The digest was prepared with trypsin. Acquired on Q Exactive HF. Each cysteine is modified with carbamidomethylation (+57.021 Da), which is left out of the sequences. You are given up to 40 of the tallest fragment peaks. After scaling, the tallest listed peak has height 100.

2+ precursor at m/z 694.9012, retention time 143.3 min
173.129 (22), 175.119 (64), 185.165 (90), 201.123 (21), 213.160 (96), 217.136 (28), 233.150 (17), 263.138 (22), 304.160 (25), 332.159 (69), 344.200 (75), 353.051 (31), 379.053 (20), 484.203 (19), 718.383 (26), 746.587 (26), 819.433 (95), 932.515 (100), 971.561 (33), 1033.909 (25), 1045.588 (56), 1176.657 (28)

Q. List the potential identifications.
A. LVMLLTNTQSIR (confidence 0.99)

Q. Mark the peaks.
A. 173.129 = int. SI-CO, 175.119 = y1, 185.165 = a2, 201.123 = int. SI, 213.160 = b2, 344.200 = b3, 718.383 = y6, 819.433 = y7, 932.515 = y8, 1045.588 = y9

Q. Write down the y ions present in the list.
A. y1, y6, y7, y8 and y9.

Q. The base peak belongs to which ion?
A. It is y8 at m/z 932.515: the last 8 residues (LTNTQSIR), charge 1+.